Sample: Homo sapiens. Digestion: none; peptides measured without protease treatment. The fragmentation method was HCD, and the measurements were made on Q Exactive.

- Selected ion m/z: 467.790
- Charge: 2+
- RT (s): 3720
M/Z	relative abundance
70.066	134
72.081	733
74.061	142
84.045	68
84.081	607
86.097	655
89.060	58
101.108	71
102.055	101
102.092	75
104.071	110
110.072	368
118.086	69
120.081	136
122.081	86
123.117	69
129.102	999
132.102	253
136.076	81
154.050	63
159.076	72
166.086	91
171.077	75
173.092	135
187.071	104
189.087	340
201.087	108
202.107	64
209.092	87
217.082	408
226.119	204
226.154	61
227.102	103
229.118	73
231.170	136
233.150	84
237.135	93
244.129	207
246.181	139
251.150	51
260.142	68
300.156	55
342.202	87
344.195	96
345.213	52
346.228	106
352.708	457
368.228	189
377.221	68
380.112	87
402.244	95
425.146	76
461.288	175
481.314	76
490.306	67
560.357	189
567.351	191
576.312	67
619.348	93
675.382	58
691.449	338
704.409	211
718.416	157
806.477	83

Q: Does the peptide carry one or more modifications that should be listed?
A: No modification to report.

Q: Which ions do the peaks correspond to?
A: 72.081 = V immonium, 86.097 = L/I immonium, 84.081 = K-NH3 immonium, 352.708 = b6++, 110.072 = H immonium, 691.449 = y6, 132.102 = y1, 704.409 = b6, 244.129 = b2, 226.119 = b2-H2O, 567.351 = b5, 560.357 = int PILHV, 368.228 = y3, 461.288 = int PILH, 231.170 = y2, 70.066 = P immonium, 346.228 = y6++, 227.102 = b2-NH3, 344.195 = b6-NH3++, 402.244 = b7++, 237.135 = int HV, 806.477 = y7, 481.314 = y4, 101.108 = a1, 251.150 = int LH

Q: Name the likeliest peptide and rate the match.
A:
* KDPILHVL [firm, 99%]
Likely also present: SEVELMKV (2+), giving 118.086 = y1, 217.082 = b2, 246.181 = y2, 377.221 = y3, 490.306 = y4, 619.348 = y5, 718.416 = y6